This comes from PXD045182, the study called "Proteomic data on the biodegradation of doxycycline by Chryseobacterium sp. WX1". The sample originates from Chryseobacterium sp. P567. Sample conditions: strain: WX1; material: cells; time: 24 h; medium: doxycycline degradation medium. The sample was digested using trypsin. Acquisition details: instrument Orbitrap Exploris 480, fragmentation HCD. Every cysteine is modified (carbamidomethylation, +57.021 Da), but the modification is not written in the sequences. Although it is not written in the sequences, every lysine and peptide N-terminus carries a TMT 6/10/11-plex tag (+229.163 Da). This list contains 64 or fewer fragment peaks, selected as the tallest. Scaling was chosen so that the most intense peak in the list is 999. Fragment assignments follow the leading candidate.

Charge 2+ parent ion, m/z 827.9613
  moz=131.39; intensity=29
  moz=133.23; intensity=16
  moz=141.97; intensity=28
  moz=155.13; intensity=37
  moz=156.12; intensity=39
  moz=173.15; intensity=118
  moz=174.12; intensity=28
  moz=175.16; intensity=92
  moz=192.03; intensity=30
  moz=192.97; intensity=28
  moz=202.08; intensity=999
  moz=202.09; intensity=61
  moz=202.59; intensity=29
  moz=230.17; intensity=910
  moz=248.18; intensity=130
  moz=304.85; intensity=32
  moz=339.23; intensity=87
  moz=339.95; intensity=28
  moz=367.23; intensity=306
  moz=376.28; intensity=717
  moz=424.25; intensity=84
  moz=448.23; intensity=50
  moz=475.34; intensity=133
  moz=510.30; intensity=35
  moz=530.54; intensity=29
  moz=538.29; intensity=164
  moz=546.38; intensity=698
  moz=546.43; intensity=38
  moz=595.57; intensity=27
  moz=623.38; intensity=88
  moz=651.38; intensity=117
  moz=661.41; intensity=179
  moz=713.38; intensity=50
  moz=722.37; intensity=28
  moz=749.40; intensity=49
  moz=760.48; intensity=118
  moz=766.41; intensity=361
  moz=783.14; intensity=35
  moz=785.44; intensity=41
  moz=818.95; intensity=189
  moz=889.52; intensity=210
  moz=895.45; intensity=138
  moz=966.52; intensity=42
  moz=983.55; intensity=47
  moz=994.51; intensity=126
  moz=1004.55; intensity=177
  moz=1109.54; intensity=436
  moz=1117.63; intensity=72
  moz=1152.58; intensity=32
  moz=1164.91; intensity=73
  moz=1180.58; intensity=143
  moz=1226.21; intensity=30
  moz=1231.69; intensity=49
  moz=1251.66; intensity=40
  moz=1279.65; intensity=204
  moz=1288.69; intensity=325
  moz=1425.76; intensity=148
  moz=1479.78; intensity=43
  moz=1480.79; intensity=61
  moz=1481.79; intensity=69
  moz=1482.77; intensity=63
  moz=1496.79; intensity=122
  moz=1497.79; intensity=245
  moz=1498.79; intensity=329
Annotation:
- 376.28: y1 +K
- 475.34: y2 +V
- 546.38: y3 +A
- 661.41: y4 +D
- 760.48: y5 +V
- 889.52: y6 +E
- 1004.55: y7 +N[Deamidated]
- 1117.63: y8 +I
- 1231.69: y9 +N
- 1288.69: y10 +G
- 367.23: b1 +H
- 424.25: b2 +G
- 538.29: b3 +N
- 651.38: b4 +I
- 766.41: b5 +N[Deamidated]
- 895.45: b6 +E
- 448.23: b6 2+
- 994.51: b7 +V
- 1109.54: b8 +D
- 1180.58: b9 +A
- 1279.65: b10 +V
- 339.23: a1
- 510.30: a3
- 623.38: a4
- 966.52: a7
- 1152.58: a9
- 1251.66: a10
- 818.95: prec-H2O 2+
- 230.17: tag ion
Possible peptides:
1. HGNIN[Deamidated]EVDAVK | very strong, 99%
Modifications: deamidation on N5
Elemental formula: C66[13C]8H121N17[15N]2O23
Mass error: -0.7 ppm
Share of listed intensity explained: 66%
Bonds covered: 10 of 10